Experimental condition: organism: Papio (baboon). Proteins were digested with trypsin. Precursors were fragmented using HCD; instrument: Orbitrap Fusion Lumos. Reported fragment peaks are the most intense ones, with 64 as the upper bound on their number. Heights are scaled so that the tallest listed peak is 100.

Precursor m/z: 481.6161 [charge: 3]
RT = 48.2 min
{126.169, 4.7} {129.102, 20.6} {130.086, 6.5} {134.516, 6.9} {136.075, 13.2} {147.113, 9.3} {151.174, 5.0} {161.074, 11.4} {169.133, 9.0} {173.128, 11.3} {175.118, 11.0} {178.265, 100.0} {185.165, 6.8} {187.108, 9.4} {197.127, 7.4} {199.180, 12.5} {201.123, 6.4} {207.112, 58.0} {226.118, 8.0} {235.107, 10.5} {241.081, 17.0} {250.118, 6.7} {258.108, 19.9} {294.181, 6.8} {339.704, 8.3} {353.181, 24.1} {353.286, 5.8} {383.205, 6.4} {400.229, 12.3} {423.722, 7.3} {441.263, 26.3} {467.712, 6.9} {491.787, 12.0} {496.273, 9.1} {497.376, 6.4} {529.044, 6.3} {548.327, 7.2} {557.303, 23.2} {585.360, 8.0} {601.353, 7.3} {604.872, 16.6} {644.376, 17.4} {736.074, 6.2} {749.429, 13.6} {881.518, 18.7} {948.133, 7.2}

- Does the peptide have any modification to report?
  No, nothing to report.

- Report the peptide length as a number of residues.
  It has 13 residues.

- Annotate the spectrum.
  y1 at 175.118, y5 at 557.303, y8 at 881.518, y8²⁺ at 441.263, y9²⁺ at 491.787, y10²⁺ at 548.327, y11²⁺ at 604.872, b2 at 235.107, a2 at 207.112

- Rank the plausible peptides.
  SFLITPVKPAVDR
Estimated confidence: 99%
Alternative assignments: none found